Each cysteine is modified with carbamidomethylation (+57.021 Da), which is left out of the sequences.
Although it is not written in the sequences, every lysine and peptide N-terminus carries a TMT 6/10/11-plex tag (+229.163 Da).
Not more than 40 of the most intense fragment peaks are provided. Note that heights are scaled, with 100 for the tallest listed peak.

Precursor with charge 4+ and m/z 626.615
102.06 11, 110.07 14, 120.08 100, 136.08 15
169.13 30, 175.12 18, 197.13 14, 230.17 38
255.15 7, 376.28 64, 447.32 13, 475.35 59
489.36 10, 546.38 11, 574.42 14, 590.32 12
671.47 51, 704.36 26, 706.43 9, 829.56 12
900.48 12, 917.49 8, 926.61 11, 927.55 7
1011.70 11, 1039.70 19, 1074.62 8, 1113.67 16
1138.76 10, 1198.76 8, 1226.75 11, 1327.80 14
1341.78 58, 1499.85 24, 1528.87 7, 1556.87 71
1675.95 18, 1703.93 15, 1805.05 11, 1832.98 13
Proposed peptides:
#1 IGERPFIAIDTGGFEPVVK [0.99]
Bonds covered: 10 of 18
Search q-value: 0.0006
Species: Cupriavidus necator
Assignments:
120.08 immonium F
1556.87 b13
376.28 y1
475.35 y2
1341.78 b10
671.47 y4
230.17 cleaved tag
169.13 internal PV-CO
1499.85 b12
1675.95 a14
1113.67 b8
1703.93 b14
574.42 y3
197.13 internal PV
1832.98 b15
102.06 immonium E
1226.75 b9
1198.76 a9
1528.87 a13

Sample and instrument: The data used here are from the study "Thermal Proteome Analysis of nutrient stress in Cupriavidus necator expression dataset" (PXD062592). Source organism: Cupriavidus necator H16. Recorded for this sample: strain: H16; material: cells. Digest: trypsin. The measurements were made on Q Exactive. Fragment peaks have been charge-reduced to 1+ wherever their charge could be determined.